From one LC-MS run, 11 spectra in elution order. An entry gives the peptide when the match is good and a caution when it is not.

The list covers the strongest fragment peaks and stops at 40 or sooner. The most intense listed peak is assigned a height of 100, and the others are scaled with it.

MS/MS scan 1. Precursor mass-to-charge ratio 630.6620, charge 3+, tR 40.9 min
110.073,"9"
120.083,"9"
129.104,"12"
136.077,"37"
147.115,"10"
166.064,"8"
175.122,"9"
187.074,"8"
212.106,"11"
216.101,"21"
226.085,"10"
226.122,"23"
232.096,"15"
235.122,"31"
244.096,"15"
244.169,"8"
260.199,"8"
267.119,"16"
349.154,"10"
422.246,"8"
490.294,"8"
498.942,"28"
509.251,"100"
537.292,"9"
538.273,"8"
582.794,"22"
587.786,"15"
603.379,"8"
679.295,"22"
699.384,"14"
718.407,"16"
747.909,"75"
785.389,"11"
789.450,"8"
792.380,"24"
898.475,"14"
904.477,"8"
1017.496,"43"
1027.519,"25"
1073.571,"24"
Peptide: SGSYPPNIPSAGDELTKR isolated at M+1 (fairly confident, 90%)
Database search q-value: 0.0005
Order not shown by the fragments: S1-S3, P6-I8, P9-K17
Marked peaks: [(136.08, "imm. Y"), (175.12, "y1"), (216.10, "SAG internal"), (232.10, "b3"), (244.10, "AGD internal"), (422.25, "PPNI internal"), (537.29, "y10^2"), (699.38, "y13^2"), (747.91, "y14^2"), (1073.57, "y10")]

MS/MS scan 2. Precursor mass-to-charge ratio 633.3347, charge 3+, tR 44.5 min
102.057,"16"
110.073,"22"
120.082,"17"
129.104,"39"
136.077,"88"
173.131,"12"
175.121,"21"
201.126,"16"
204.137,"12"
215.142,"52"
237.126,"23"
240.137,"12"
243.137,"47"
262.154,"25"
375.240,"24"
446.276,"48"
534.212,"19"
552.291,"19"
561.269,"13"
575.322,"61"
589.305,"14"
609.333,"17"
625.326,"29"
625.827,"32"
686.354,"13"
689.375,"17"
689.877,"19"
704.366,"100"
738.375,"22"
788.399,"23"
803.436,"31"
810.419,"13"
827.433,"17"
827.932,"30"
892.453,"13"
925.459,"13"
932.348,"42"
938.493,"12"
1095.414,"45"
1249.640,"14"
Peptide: IEFEKPNIHNIEEGAR isolated at M+2 (fairly confident, 90%)
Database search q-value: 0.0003
From protein: DNA-directed RNA polymerase subunit alpha (rpoA, A0AB35G077)
Taxon: Leuconostoc gelidum
Order not shown by the fragments: I1-E2, F3-E4, P6-I8, N10-I11, E12-A15
Marked peaks: [(102.06, "imm. E"), (110.07, "imm. H"), (120.08, "imm. F"), (175.12, "y1"), (215.14, "a2"), (243.14, "b2"), (561.27, "y5"), (625.33, "y11^2"), (625.83, "y11^2 iso1"), (689.38, "y12^2"), (689.88, "y12^2 iso1"), (788.40, "y7"), (827.43, "y14^2"), (827.93, "y14^2 iso1"), (925.46, "y8"), (1249.64, "y11")]

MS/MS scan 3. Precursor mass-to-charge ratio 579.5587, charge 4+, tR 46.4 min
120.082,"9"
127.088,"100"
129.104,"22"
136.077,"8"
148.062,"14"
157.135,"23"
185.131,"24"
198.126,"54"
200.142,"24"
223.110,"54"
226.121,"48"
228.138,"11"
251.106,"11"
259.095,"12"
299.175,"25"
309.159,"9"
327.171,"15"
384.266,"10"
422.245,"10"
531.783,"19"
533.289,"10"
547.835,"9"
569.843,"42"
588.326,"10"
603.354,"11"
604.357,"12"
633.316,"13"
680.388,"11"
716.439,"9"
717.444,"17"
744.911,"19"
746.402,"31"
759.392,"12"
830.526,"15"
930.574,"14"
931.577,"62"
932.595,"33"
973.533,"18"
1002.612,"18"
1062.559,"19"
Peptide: VN(deam)NIDLKPASEFITENKPER (doubtful, 25%); else VNN(deam)IDLKPASEFITENKPER (doubtful, 15%)
Marked peaks (top candidate): [(120.08, "imm. F"), (759.39, "y13^2")]

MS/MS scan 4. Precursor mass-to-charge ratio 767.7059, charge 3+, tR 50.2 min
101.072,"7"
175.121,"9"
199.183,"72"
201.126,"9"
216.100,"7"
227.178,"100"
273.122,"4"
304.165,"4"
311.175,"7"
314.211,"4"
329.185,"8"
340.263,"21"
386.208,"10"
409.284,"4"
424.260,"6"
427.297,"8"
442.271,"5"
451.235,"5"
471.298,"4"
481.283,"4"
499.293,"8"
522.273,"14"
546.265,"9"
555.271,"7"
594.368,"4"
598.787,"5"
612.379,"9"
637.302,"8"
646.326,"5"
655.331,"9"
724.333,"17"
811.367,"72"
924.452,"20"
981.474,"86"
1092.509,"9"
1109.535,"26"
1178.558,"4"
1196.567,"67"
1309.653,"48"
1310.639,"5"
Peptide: no confident match

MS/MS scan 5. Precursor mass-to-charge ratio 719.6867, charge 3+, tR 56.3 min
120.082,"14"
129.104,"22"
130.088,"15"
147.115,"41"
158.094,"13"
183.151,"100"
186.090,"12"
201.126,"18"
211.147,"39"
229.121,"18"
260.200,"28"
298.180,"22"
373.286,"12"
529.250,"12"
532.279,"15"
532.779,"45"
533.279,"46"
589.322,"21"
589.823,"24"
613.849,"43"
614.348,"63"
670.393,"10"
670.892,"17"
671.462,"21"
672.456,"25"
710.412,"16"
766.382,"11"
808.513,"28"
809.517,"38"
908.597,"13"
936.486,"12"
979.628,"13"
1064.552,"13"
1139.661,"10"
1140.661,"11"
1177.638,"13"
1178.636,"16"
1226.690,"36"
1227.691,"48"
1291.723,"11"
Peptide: no reliable match

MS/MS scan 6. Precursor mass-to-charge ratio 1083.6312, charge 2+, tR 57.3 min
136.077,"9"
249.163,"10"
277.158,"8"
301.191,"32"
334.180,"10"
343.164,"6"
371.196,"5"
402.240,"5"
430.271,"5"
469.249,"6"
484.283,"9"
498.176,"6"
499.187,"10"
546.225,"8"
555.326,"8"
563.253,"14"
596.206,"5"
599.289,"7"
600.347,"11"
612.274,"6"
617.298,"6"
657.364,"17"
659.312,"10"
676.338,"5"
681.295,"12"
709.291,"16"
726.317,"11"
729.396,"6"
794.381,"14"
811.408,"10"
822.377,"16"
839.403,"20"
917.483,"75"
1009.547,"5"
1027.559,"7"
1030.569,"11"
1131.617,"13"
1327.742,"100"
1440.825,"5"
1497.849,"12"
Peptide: LIAADIAPLSGSITIGNQPVSK isolated at M+1 (tentative, 60%)
Marked peaks: [(430.27, "y4"), (484.28, "b5"), (729.40, "y7"), (1497.85, "y15")]

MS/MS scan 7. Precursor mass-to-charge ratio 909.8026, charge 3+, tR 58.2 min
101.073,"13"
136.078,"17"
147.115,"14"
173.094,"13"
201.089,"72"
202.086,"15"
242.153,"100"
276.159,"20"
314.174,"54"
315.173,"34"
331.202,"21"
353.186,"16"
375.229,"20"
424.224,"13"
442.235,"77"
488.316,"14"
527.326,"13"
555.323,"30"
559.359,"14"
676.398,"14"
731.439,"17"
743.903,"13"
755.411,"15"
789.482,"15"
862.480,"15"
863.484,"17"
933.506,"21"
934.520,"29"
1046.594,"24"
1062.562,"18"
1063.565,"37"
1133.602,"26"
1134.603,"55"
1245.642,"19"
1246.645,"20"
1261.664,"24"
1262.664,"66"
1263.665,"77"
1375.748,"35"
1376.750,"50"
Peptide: LAANHTFLSESYDETGSLLTVELSK isolated at M+2 (tentative, 50%)
Marked peaks: [(136.08, "imm. Y"), (147.12, "y1"), (353.19, "b4-NH3"), (676.40, "y6"), (789.48, "y7"), (1046.59, "y10")]

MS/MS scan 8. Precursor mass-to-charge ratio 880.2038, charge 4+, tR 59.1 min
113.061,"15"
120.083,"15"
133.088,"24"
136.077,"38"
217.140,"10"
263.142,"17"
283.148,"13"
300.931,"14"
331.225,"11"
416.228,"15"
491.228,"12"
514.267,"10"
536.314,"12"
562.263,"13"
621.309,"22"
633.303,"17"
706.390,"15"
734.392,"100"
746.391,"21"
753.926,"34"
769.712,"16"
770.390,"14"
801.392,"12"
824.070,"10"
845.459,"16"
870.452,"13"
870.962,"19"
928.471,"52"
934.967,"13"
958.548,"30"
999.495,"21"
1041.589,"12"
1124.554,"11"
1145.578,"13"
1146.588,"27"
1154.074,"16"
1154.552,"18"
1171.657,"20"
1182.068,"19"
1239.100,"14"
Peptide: RSYDVLPPLLDSYEETVEVQGTTYPAFDRR isolated at M+1 (fairly confident, 90%)
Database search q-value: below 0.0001
Order not shown by the fragments: R1-V5, P8-L9, S12-Y13, T16-V17, E18-D28
Marked peaks: [(120.08, "imm. F"), (136.08, "imm. Y"), (331.23, "y2"), (416.23, "b7^2"), (536.31, "PPLLD internal"), (621.31, "b5"), (734.39, "b6"), (770.39, "y13^2"), (870.45, "y15^2"), (928.47, "y24^3"), (934.97, "y16^2"), (999.50, "y17^2"), (1041.59, "b9"), (1124.55, "y19^2"), (1182.07, "y20^2")]

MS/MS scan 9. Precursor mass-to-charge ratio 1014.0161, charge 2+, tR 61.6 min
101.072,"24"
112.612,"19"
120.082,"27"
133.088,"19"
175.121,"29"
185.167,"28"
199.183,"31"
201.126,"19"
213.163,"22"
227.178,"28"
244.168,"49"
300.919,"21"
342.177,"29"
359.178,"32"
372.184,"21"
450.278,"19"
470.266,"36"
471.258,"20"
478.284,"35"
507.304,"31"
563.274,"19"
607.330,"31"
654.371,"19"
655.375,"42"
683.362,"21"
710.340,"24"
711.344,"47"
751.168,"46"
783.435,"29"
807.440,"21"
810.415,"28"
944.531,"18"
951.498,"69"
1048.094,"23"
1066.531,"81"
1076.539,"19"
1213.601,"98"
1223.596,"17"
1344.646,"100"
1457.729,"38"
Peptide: LLN(deam)NNLMFDGSSIEGFVR (doubtful, 30%); else LLNN(deam)NLMFDGSSIEGFVR (doubtful, 25%); else LLNNN(deam)LMFDGSSIEGFVR (doubtful, 25%); else LLNNNLMFDGSSIEGFVR isolated at M+1 (doubtful, 15%)
Marked peaks (top candidate): [(120.08, "imm. F"), (175.12, "y1"), (199.18, "a2"), (201.13, "SI internal"), (227.18, "b2"), (359.18, "NLM internal"), (478.28, "y4"), (607.33, "y5"), (807.44, "y7"), (951.50, "y9"), (1066.53, "y10"), (1213.60, "y11"), (1344.65, "y12"), (1457.73, "y13")]

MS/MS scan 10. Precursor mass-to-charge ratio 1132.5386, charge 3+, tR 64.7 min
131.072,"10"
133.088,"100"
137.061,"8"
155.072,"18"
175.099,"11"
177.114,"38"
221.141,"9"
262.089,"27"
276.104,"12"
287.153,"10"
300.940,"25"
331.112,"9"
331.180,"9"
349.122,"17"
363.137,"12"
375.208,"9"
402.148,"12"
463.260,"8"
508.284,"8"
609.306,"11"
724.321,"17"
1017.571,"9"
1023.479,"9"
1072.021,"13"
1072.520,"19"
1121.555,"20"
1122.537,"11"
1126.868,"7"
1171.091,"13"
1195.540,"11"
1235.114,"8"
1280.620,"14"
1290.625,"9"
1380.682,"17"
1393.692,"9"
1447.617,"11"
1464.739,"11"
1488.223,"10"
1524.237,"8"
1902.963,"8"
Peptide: M(ox)NSASQYQQVVNALNALVHDGDALDDNGQYK isolated at M+1 (fairly confident, 85%)
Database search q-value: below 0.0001
From protein: Ribonuclease R (rnr, A0AB35FX91)
Taxon: Leuconostoc gelidum
Order not shown by the fragments: M1-N2, S5-Q6, Y7-Q8, N12-V18, H19-D20, G21-D22, A23-D26, N27-K31
Marked peaks: [(262.09, "b2"), (331.11, "b3-H2O"), (349.12, "b3"), (402.15, "b4-H2O"), (609.31, "y5"), (1023.48, "y9"), (1072.02, "y20^2"), (1072.52, "y20^2 iso1"), (1121.56, "y21^2"), (1171.09, "y22^2"), (1195.54, "y11"), (1235.11, "y23^2"), (1290.63, "y24-NH3^2"), (1380.68, "y25^2"), (1447.62, "y13"), (1488.22, "y27^2")]

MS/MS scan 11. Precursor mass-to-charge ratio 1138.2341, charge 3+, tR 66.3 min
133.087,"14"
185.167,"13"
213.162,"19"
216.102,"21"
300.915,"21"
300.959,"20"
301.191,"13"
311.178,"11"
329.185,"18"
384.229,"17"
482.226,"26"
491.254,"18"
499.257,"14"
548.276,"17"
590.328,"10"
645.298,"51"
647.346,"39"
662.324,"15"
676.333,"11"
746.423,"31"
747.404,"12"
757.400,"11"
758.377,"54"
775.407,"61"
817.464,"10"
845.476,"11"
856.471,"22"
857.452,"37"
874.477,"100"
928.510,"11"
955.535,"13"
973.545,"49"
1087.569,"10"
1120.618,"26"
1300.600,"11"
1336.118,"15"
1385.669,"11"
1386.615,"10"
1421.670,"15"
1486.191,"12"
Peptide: NTLIEAVADVDDDLM(ox)EKYLEGEDISVEELK isolated at M+1 (tentative, 60%)
Marked peaks: [(216.10, "b2"), (301.19, "a3"), (311.18, "b3-H2O"), (329.19, "b3"), (817.46, "y7"), (1300.60, "y22^2"), (1336.12, "y23^2"), (1385.67, "y24^2")]

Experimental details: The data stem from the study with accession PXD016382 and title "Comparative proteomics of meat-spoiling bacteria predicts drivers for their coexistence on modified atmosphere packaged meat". Sample details: material: bacterial cells; medium: meat simulation medium; time: exponential growth phase. Enzyme used for proteolysis: trypsin. Acquired on Q Exactive HF-X with HCD.